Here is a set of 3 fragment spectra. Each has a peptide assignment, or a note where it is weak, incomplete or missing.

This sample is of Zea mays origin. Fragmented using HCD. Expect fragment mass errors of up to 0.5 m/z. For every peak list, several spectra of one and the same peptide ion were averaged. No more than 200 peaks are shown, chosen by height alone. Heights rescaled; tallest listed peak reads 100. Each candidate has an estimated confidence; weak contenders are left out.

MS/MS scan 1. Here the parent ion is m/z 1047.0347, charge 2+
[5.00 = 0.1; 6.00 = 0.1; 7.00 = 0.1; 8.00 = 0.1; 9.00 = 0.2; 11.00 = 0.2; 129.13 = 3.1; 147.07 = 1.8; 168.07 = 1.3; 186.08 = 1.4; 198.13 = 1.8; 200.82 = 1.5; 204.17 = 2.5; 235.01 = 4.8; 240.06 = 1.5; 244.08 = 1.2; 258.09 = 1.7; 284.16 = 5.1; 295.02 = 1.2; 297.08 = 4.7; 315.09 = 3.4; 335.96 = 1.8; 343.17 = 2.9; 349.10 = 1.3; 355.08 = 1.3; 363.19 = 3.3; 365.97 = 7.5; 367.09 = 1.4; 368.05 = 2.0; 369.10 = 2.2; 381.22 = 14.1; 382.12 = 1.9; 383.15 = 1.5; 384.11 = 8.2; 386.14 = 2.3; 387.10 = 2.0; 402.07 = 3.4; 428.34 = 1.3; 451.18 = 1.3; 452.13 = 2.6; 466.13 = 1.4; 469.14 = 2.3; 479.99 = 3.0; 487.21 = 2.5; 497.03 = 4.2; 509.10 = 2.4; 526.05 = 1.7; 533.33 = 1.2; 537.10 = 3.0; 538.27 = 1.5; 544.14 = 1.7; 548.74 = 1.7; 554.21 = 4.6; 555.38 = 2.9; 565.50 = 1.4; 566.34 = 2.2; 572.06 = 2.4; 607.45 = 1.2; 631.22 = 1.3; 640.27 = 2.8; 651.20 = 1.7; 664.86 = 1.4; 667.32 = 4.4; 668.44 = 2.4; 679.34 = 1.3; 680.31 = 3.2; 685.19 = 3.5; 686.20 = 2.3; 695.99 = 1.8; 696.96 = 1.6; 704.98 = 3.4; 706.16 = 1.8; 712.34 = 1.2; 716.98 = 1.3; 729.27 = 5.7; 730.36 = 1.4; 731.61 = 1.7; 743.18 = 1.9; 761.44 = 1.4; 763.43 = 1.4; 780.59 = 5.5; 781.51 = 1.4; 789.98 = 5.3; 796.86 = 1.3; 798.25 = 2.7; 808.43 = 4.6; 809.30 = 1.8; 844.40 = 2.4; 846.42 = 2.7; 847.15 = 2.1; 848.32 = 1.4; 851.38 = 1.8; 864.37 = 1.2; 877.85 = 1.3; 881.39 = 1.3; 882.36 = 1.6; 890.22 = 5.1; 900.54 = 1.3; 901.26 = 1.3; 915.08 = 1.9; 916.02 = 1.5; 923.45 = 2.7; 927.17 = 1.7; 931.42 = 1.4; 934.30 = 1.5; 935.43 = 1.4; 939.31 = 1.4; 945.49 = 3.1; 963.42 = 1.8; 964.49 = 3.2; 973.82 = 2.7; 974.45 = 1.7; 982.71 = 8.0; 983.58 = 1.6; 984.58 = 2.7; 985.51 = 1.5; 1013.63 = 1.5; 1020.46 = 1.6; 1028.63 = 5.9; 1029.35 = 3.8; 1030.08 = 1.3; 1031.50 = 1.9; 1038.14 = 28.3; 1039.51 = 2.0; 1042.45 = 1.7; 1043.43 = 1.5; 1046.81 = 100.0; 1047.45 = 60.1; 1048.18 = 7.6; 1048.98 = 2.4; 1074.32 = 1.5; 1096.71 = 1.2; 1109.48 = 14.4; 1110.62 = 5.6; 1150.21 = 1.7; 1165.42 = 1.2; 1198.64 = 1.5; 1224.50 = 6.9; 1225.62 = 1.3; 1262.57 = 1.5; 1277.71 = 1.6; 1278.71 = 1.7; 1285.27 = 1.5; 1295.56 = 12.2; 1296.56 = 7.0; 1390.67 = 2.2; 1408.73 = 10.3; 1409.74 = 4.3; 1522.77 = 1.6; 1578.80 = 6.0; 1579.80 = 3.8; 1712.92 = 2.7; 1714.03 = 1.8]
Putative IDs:
- EGQSIGIIADGEDKNGKPHK: very high, 99%
Annotation:
- 1038.14: p-H2O++
- 1109.48: y10
- 381.22: y3
- 1295.56: y12
- 1408.73: y13
- 384.11: b4-H2O
- 982.71: y19++
- 1296.56: y12 M+1
- 1224.50: y11
- 1578.80: y15
- 1110.62: y10 M+1
- 789.98: y15++
- 890.22: y17++
- 284.16: y2
- 297.08: b3-H2O
- 554.21: b6-H2O
- 808.43: y7
- 667.32: b7-H2O
- 1409.74: y13 M+1
- 1579.80: y15 M+1
- 685.19: b7
- 704.98: y13++
- 402.07: b4
- 315.09: b3
- 363.19: y3-H2O
- 680.31: y6
- 129.13: y1-H2O
- 984.58: b10
- 1712.92: b17
- 923.45: y8
- 846.42: y16++
- 487.21: a5
- 566.34: y5
- 1390.67: y13-H2O
- 382.12: y3 M+1
- 809.30: y7 M+1
- 147.07: y1
- 1714.03: b17 M+1
- 851.38: b9-H2O
- 544.14: a6
- 985.51: b10 M+1
- 761.44: y14++
- 1225.62: y11 M+1

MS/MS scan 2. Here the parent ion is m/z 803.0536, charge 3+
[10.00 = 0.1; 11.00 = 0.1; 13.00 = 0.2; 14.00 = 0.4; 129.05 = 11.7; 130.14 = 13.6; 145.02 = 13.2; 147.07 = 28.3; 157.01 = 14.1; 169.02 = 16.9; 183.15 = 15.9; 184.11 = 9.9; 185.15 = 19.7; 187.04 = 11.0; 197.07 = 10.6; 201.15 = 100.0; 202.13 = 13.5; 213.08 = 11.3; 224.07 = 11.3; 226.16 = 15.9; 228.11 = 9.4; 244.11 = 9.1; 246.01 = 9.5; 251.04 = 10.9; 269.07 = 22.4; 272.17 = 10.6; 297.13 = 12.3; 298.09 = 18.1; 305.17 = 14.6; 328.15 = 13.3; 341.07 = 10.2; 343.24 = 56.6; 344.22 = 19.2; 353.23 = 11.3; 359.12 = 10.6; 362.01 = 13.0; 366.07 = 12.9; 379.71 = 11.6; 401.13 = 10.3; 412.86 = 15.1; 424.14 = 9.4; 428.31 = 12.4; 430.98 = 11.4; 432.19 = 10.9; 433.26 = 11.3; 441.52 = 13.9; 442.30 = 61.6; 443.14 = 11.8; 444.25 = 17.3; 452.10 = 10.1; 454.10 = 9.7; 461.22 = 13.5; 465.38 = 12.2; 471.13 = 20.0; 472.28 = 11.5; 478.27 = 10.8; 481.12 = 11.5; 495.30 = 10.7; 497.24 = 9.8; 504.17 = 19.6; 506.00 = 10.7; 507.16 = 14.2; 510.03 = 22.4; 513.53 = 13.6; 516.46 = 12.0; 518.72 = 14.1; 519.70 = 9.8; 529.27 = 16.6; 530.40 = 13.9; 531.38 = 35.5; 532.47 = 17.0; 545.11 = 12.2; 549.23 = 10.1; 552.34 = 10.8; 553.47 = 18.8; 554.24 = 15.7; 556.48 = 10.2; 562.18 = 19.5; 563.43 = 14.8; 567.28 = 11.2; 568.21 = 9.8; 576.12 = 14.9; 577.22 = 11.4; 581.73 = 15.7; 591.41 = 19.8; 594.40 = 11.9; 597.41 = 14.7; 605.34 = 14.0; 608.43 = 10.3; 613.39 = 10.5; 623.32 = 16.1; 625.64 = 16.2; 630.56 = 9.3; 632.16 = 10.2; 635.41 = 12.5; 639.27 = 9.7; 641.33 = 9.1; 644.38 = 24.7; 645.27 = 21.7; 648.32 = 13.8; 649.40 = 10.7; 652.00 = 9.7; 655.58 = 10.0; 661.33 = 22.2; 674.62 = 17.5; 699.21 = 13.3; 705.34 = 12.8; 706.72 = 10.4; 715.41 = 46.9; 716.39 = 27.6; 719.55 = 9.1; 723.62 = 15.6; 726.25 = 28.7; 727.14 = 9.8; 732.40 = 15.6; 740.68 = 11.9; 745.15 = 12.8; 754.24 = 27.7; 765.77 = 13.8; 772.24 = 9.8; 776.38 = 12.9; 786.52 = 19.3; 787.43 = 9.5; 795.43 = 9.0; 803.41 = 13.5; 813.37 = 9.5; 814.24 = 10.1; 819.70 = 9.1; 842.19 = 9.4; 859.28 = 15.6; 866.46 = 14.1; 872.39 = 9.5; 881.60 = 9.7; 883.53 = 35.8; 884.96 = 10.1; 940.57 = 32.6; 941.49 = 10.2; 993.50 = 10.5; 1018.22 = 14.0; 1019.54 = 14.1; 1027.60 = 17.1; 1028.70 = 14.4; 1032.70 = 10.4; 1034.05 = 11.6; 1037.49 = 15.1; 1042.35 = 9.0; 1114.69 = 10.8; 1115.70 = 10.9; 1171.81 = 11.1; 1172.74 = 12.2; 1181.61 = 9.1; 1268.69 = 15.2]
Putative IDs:
- DLPN[Deamidated]GLM[Oxidation]TIS[Phospho]PGSSGPAALSTPVK: high, 85%
- DLPN[Deamidated]GLM[Oxidation]TISPGS[Phospho]SGPAALSTPVK: very low, 5%
- DLPN[Deamidated]GLM[Oxidation]T[Phospho]ISPGSSGPAALSTPVK: very low, 5%
The doubt is over which residue is modified.
Annotation, taking the likeliest candidate:
- 201.15: a2
- 442.30: y9++
- 343.24: y3
- 715.41: y7
- 883.53: y9
- 531.38: y5
- 940.57: y10
- 147.07: y1
- 716.39: y7 M+1
- 644.38: y6
- 786.52: y8
- 444.25: y4
- 1027.60: y11
- 532.47: y5 M+1
- 1268.69: y14
- 866.46: y9-NH3
- 1114.69: y12
- 941.49: y10 M+1
- 787.43: y8 M+1
- 424.14: b4-NH3

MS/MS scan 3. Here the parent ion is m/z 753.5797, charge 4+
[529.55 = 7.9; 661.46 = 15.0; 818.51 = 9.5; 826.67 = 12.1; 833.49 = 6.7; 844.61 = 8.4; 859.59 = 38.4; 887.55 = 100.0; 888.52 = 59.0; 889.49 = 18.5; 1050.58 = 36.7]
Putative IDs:
- DHASQHVSDSMMM[Oxidation]NAGFVYPENTPTTK: very low, 20%
- DHASQHVSDSMM[Oxidation]MNAGFVYPENTPTTK: very low, 20%
- DHASQHVSDSM[Oxidation]MMNAGFVYPENTPTTK: very low, 20%
The doubt is over which residue is modified.
Annotation, taking the likeliest candidate:
- 887.55: y8
- 888.52: y8 M+1
- 1050.58: y9
- 661.46: y6
- 844.61: b8-H2O
- 529.55: y5-H2O